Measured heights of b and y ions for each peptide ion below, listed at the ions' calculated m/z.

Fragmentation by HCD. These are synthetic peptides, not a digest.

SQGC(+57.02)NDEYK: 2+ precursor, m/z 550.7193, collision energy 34
147.113;999(y1+) 216.098;69(b2+) 273.119;44(b3+) 310.176;22(y2+) 433.150;26(b4+)

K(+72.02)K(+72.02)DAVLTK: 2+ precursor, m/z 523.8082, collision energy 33
147.113;751(y1+) 248.160;981(y2+) 294.155;22(b4++) 361.245;542(y3+) 400.232;23(b6++) 401.239;407(b2+)
450.755;36(b7++) 460.313;117(y4+) 516.266;405(b3+) 531.350;213(y5+) 587.304;408(b4+) 646.377;999(y6+)
686.372;560(b5+) 799.456;166(b6+) 846.493;515(y7+) 900.504;29(b7+)

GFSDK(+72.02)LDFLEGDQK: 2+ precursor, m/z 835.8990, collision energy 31
147.113;174(y1+) 205.097;286(b2+) 275.171;263(y2+) 292.129;129(b3+) 390.198;143(y3+) 407.156;57(b4+)
418.195;37(b7++) 447.220;373(y4+) 576.262;378(y5+) 607.272;159(b5+) 689.346;268(y6+) 690.338;133(y11++)
720.356;28(b6+) 836.415;999(y7+) 951.442;649(y8+) 1064.526;803(y9+) 1264.642;62(y10+) 1379.669;103(y11+)
1466.701;60(y12+) 1524.685;21(b13+)

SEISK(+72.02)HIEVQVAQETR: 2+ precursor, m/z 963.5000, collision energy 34
175.119;324(y1+) 217.082;321(b2+) 276.167;210(y2+) 330.166;134(b3+) 417.198;103(b4+) 533.268;143(y4+)
604.305;178(y5+) 617.314;93(b5+) 655.347;187(y11++) 703.373;144(y6+) 754.373;357(b6+) 831.432;201(y7+)
867.457;102(b7+) 930.500;375(y8+) 996.500;129(b8+) 1059.543;999(y9+) 1172.627;839(y10+) 1309.686;746(y11+)
1509.802;128(y12+)

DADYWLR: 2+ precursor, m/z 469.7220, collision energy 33
175.119;490(y1+) 187.071;504(b2+) 288.203;295(y2+) 302.098;245(b3+) 474.282;620(y3+) 637.346;780(y4+)
752.373;999(y5+) 823.410;32(y6+)

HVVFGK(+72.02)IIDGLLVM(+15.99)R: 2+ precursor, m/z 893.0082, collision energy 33
175.119;130(y1+) 237.135;999(b2+) 336.203;444(b3+) 483.271;119(b4+) 534.307;43(y4+) 540.293;94(b5+)
704.412;201(y6+) 740.409;189(b6+) 819.439;47(y7+) 853.493;109(b7+) 932.523;105(y8+) 966.577;49(b8+)
1045.607;140(y9+) 1302.745;102(y11+) 1449.813;197(y12+) 1548.882;236(y13+)

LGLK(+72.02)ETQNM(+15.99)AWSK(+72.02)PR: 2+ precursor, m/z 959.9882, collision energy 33
171.113;100(b2+) 175.119;260(y1+) 272.172;999(y2+) 284.197;140(b3+) 472.288;345(y3+) 484.313;146(b4+)
559.320;685(y4+) 613.356;60(b5+) 745.399;385(y5+) 816.436;421(y6+) 963.472;142(y7+) 1077.515;243(y8+)
1103.540;49(b9+) 1205.573;185(y9+) 1306.621;460(y10+) 1435.663;238(y11+)

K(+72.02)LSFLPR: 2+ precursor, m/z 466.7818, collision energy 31
175.119;79(y1+) 272.172;154(y2+) 310.182;5(y5++) 314.207;112(b2+) 385.256;67(y3+) 401.239;67(b3+)
532.324;106(y4+) 548.308;15(b4+) 619.356;999(y5+) 661.392;1(b5+) 732.440;255(y6+) 758.445;1(b6+)

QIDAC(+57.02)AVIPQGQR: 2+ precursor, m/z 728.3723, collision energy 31
175.119;265(y1+) 242.150;103(b2+) 303.178;17(y2+) 357.177;85(b3+) 360.199;42(y3+) 428.214;95(b4+)
488.258;42(y4+) 585.310;999(y5+) 659.282;41(b6+) 664.343;10(y12++) 698.394;386(y6+) 758.350;46(b7+)
797.463;239(y7+) 868.500;269(y8+) 871.434;9(b8+) 1028.531;188(y9+) 1099.568;88(y10+) 1153.567;11(b11+)
1214.595;290(y11+) 1327.679;13(y12+)